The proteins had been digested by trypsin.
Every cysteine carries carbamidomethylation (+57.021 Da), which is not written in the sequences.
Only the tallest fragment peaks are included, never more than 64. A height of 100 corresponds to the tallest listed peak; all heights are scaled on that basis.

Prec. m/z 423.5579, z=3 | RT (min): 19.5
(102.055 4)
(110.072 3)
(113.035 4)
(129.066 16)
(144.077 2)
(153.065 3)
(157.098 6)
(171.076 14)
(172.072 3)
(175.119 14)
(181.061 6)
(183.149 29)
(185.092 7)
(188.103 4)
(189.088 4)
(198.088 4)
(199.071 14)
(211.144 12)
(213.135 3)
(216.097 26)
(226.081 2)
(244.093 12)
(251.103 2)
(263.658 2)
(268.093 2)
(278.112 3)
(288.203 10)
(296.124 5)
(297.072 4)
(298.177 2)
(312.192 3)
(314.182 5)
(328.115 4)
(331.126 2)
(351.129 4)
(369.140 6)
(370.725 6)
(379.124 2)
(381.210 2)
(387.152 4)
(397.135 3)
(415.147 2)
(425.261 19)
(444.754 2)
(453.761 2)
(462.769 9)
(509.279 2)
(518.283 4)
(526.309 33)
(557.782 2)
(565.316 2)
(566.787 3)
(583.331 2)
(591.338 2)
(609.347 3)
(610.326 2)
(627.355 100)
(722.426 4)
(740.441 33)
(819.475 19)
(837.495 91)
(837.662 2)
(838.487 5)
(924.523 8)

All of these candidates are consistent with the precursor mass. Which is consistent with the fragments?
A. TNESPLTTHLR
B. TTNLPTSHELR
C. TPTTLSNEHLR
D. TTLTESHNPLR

Candidate A, TNESPLTTHLR.

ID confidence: confident
Explained peaks: 175.119 y1, 288.203 y2, 425.261 y3, 213.135 y3 2+, 526.309 y4, 263.658 y4 2+, 627.355 y5, 314.182 y5 2+, 740.441 y6, 370.725 y6 2+, 837.495 y7, 924.523 y8, 462.769 y8 2+, 216.097 b2, 509.279 y4-NH3, 609.347 y5-H2O, 610.326 y5-NH3, 722.426 y6-H2O, 453.761 y8-H2O 2+, 518.283 y9-H2O 2+, 198.088 b2-H2O, 199.071 b2-NH3, 328.115 b3-NH3, 415.147 b4-NH3, 188.103 a2, 157.098 internal SP-CO, 183.149 internal PL-CO, 185.092 internal SP, 211.144 internal PL, 226.081 internal NE-H2O, 244.093 internal NE, 298.177 internal SPL, 312.192 internal PLT, 331.126 internal NES, 102.055 Imm-E, 110.072 Imm-H